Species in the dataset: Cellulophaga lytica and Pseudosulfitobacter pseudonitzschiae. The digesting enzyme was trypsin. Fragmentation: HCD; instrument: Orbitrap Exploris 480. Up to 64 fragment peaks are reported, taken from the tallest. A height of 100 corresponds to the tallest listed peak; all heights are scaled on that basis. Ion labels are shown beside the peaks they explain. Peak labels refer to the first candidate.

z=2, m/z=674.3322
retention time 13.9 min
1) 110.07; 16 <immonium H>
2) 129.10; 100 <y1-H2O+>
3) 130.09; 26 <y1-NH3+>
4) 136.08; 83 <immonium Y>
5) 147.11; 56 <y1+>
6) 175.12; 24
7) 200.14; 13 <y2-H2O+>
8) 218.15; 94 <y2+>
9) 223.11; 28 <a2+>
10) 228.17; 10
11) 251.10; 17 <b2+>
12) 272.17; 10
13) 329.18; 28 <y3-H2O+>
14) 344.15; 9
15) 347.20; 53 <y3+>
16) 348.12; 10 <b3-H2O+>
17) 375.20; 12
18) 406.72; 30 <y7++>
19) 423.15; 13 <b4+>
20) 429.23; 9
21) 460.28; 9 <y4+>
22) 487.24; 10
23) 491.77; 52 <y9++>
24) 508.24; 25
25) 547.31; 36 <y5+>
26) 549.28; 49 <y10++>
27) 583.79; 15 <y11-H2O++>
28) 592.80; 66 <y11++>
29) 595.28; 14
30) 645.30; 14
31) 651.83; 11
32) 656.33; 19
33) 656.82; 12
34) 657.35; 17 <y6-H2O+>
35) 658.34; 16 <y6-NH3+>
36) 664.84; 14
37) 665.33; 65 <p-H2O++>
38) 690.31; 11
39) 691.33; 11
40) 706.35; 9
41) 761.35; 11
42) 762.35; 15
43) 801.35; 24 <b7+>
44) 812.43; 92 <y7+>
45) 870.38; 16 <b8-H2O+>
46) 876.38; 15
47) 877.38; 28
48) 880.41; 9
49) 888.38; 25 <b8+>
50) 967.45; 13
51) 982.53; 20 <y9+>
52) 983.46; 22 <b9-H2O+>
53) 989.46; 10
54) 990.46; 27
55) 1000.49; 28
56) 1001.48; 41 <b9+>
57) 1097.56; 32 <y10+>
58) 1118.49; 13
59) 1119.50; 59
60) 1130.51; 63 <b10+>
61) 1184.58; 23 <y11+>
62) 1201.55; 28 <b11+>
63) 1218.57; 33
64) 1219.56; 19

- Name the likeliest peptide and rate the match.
  1) YSDGLHQSIEAK - 0.99

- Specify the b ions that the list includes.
  b2, b4, b7, b8, b9, b10 and b11.